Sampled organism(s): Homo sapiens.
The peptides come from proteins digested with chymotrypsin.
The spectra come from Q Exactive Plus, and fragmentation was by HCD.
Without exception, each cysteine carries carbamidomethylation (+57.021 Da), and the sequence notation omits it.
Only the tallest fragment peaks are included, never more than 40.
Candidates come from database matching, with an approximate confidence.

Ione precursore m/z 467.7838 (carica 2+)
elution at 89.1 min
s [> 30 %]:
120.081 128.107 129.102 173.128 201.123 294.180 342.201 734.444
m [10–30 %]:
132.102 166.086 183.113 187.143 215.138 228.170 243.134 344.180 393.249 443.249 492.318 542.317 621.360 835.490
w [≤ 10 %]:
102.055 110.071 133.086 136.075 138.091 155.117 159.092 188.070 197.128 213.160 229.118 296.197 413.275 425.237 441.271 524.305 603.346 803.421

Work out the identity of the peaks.
166.086 y1 +F | 294.180 y2 +K | 393.249 y3 +V | 492.318 y4 +V | 621.360 y5 +E | 734.444 y6 +L | 835.490 y7 +T | 201.123 b2 +VT | 443.249 b4 +LE | 542.317 b5 +V | 603.346 y5-H2O | 183.113 b2-H2O | 296.197 b3-H2O | 425.237 b4-H2O | 524.305 b5-H2O | 173.128 a2 | 187.143 int. TL-CO | 197.128 int. TL-H2O | 215.138 int. TL | 228.170 int. VK | 229.118 int. EV | 243.134 int. LE | 342.201 int. LEV | 344.180 int. TLE | 441.271 int. LEVV | 102.055 Imm-E | 120.081 Imm-F

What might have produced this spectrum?
VTLEVVKF (almost certain, 99%)